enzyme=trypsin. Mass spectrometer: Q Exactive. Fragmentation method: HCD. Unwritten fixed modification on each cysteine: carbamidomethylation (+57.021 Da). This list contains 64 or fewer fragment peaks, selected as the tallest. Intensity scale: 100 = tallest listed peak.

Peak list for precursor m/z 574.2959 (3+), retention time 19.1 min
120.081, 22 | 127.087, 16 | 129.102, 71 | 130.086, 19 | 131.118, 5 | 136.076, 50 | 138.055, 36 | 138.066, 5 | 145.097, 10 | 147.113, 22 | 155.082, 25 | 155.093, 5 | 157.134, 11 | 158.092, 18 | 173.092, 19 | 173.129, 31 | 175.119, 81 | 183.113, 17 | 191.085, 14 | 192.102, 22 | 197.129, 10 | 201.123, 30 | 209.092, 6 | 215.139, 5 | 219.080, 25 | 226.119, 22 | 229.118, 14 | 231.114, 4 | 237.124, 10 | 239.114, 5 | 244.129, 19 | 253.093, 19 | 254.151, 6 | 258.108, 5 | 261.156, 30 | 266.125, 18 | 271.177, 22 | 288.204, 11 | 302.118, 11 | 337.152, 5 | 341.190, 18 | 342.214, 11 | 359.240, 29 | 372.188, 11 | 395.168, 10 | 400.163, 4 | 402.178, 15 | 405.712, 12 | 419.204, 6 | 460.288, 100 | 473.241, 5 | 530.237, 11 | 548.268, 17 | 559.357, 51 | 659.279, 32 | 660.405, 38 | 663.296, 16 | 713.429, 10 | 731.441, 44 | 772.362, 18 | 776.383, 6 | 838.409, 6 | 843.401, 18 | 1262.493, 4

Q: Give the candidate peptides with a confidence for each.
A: YTHQEIAM[+15.9949]ATVTALR (99%)

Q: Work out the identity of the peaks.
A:
m/z 136.08: Imm-Y
m/z 145.10: internal AT-CO
m/z 155.08: internal AT-H2O
m/z 158.09: y_1-NH3+
m/z 173.09: internal AT
m/z 173.13: internal TV-CO
m/z 175.12: y_1+
m/z 183.11: internal TV-H2O
m/z 191.09: internal AM[+15.9949]-CO
m/z 201.12: internal TV
m/z 219.08: internal AM[+15.9949]
m/z 237.12: a_2+
m/z 239.11: internal TH
m/z 258.11: internal QE
m/z 266.13: internal HQ
m/z 271.18: y_2-NH3+
m/z 288.20: y_2+
m/z 342.21: y_3-NH3+
m/z 359.24: y_3+
m/z 395.17: internal HQE
m/z 402.18: b_3+
m/z 460.29: y_4+
m/z 530.24: b_4+
m/z 559.36: y_5+
m/z 659.28: b_5+
m/z 660.41: y_6+
m/z 713.43: y_7-H2O+
m/z 731.44: y_7+
m/z 772.36: b_6+
m/z 843.40: b_7+

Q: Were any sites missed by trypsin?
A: The peptide contains none.